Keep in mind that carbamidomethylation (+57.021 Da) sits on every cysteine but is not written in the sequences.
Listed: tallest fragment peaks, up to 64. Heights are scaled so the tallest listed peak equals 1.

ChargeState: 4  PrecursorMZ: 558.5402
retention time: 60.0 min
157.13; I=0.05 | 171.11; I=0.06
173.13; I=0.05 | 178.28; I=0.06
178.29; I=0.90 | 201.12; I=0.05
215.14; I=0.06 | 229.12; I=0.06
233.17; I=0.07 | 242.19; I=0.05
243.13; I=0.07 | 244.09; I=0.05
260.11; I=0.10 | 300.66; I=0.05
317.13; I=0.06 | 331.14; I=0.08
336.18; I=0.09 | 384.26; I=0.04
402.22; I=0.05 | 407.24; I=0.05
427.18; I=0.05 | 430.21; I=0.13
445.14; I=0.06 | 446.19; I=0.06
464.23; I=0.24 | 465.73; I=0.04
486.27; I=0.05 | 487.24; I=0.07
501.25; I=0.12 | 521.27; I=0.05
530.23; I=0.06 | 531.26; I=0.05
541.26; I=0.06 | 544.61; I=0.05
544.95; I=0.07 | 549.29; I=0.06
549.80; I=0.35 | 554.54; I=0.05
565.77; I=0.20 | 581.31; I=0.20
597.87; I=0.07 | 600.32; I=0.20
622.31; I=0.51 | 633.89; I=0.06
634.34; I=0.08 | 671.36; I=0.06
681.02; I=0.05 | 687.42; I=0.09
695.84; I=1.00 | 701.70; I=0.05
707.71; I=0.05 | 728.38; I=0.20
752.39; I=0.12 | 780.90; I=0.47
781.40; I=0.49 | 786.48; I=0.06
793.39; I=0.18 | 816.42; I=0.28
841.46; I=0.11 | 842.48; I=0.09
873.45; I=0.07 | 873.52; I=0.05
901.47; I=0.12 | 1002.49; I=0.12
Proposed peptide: AGMAVGLAGLFIEAHPDPEHAK (0.99)
Mods: none
Mass error: +5.0 ppm
Share of listed intensity explained: 63%
Backbone bonds with an ion: 15 of 21
Species: Escherichia coli
Observed mass: 2230.132 Da
Peak labels:
- 171.11: int. AV
- 201.12: y2-NH3
- 215.14: int. IE-CO
- 243.13: int. IE
- 260.11: b3
- 331.14: b4
- 402.22: a5
- 430.21: b5
- 464.23: y12^3
- 465.73: y8^2
- 487.24: b6
- 501.25: y9^2
- 544.61: y15^3
- 544.95: y15^3+i
- 565.77: y10^2
- 581.31: y5
- 600.32: b7
- 622.31: y11^2
- 634.34: y18^3
- 671.36: b8
- 695.84: y12^2
- 701.70: y20^3
- 728.38: b9
- 752.39: y13^2
- 780.90: y14^2
- 781.40: y14^2+i
- 793.39: y7
- 816.42: y15^2
- 841.46: b10
- 901.47: y17^2

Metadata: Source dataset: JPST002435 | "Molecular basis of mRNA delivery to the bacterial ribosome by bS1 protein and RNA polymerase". Source organism: Escherichia coli. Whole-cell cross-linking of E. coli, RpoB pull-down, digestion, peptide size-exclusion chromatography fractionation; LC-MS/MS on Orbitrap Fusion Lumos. Proteolysis: trypsin. Acquisition: HCD on Orbitrap Fusion Lumos.